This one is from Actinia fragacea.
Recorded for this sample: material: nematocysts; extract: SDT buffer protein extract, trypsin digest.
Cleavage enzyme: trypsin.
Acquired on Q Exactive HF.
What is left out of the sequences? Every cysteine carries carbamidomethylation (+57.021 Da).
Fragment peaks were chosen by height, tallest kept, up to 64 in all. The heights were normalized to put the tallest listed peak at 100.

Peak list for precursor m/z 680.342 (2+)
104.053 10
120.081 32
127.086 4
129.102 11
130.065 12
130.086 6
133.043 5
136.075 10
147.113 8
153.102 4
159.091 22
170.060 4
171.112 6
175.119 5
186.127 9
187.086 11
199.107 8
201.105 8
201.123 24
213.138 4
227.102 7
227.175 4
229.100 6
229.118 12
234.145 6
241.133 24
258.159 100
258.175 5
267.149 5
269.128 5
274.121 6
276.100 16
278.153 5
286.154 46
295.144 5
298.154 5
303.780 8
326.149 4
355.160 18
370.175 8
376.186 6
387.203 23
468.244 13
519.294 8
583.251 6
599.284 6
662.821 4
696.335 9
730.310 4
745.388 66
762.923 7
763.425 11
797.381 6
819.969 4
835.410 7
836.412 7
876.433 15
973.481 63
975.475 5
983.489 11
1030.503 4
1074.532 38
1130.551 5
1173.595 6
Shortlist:
#1 WVTPMPEQIMK: very strong, 99%
Mods: none; Elemental formula: C62H98N14O16S2; Monoisotopic mass: 1358.6727 Da; Backbone bonds with an ion: 8 of 10; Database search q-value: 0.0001; Observed mass: 1358.669 Da; Stretches of unproven order: P6-E7, Q8-I9
Fragment matches:
104.053	M immonium
129.102	y_1-H2O
130.086	y_1-NH3
147.113	y_1
159.091	W immonium
171.112	internal TP-CO
199.107	internal TP
201.105	internal PM-CO
201.123	internal VT
227.102	internal PE
229.100	internal PM
258.159	a_2
278.153	y_2
286.154	b_2
355.160	internal PEQ
387.203	b_3
468.244	internal PEQI
519.294	y_4
583.251	internal PMPEQ
599.284	internal PEQIM
696.335	internal PMPEQI
745.388	y_6
876.433	y_7
973.481	y_8
1074.532	y_9
1173.595	y_10